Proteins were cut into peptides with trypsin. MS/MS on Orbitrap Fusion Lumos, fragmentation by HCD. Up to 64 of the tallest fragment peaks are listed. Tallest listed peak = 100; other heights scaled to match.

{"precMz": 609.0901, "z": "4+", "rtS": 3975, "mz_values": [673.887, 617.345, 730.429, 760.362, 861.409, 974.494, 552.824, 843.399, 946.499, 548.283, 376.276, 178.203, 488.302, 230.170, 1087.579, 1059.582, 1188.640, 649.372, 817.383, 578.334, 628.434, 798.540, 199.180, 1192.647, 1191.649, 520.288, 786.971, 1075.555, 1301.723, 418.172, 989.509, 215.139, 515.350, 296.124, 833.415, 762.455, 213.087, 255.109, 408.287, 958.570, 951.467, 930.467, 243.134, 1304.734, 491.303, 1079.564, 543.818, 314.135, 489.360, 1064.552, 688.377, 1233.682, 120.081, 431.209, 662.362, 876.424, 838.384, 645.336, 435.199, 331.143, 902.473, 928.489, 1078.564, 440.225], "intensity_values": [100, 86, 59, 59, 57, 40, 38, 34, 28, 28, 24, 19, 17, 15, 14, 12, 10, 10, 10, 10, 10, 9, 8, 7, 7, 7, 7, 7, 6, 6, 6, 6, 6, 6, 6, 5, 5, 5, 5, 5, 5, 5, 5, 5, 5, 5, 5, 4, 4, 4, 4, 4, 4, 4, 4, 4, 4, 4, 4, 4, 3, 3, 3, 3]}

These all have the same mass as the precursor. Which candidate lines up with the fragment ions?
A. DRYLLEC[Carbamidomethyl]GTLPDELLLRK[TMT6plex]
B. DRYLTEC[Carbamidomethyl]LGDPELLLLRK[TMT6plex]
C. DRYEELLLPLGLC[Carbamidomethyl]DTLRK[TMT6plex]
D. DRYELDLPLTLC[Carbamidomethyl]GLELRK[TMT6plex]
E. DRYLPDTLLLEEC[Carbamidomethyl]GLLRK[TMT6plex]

DRYLPDTLLLEEC[Carbamidomethyl]GLLRK[TMT6plex], candidate E.

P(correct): 0.99
Explained peaks: 673.887 = y9^2; 617.345 = y8^2; 730.429 = y10^2; 760.362 = b6; 861.409 = b7; 974.494 = b8; 552.824 = y7^2; 843.399 = b7-H2O; 946.499 = a8; 548.283 = b4; 376.276 = y1; 488.302 = y6^2; 230.170 = intact tag; 1087.579 = b9; 1059.582 = a9; 628.434 = y3-NH3; 798.540 = y5-NH3; 520.288 = a4; 786.971 = y11^2; 418.172 = b3-NH3; 215.139 = int(TL); 515.350 = y2-NH3; 296.124 = int(PDT-H2O); 833.415 = a7; 213.087 = int(PD); 255.109 = b2-NH3; 408.287 = y5^2; 958.570 = y6-NH3; 243.134 = int(LE); 543.818 = y7-H2O^2; 314.135 = int(PDT); 1233.682 = y8; 431.209 = b7^2; 645.336 = b5; 435.199 = b3; 331.143 = int(C[Carbamidomethyl]GL)